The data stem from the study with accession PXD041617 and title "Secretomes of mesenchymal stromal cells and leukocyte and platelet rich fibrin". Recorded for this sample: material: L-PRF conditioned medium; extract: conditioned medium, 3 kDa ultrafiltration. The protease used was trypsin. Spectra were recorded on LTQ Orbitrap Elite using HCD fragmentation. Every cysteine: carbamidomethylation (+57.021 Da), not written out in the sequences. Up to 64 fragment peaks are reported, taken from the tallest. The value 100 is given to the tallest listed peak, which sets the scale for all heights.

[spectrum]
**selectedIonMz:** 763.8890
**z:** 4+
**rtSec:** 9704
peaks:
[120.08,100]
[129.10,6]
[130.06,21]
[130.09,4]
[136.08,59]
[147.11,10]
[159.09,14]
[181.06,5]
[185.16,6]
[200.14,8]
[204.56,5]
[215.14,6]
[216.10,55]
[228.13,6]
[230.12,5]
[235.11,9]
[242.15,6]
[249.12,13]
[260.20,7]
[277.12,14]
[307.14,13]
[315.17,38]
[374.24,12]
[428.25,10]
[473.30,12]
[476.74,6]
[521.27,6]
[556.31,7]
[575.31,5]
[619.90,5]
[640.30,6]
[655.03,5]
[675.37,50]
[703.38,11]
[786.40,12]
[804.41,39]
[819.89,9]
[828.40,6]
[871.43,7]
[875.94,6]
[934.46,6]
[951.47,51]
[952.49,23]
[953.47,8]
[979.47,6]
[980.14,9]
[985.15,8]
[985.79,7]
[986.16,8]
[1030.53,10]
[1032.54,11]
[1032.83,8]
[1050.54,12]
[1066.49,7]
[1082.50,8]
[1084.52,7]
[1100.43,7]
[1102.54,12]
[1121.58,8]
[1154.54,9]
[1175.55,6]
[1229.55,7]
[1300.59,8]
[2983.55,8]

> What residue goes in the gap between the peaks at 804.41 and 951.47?
Gap of 147.06 observed, consistent with residue mass 147.07 for phenylalanine (F).

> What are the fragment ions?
{"147.11": "y1 +K", "260.20": "y2 +L", "374.24": "y3 +N", "473.30": "y4 +V", "675.37": "y6 +SD", "804.41": "y7 +E", "951.47": "y8 +F", "1050.54": "y9 +V", "1121.58": "y10 +A", "1175.55": "y20++", "216.10": "b2 +SQ", "315.17": "b3 +V", "428.25": "b4 +L", "556.31": "b5 +Q", "703.38": "b6 +F", "828.40": "b14++", "129.10": "y1-H2O", "130.09": "y1-NH3", "786.40": "y7-H2O", "934.46": "y8-NH3", "1032.54": "y9-H2O", "819.89": "b14-NH3++", "875.94": "b15-H2O++", "235.11": "internal FS", "242.15": "internal LQ", "249.12": "internal FE-CO", "277.12": "internal FE", "120.08": "imm(F)", "136.08": "imm(Y)"}

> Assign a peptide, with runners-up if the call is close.
  SQVLQFFSSDICRSIYAVFESDVNLK (90%)

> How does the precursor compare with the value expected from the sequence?
The calculated m/z equals 763.8826; accordingly, the error equals +8.4 ppm.

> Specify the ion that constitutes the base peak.
The ion observed at m/z 120.08 is imm(F). It represents the immonium ion of phenylalanine.

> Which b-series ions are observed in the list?
b2, b3, b4, b5, b6 and b14.

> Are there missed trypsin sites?
Cleavage did not occur after R13; the total is 1.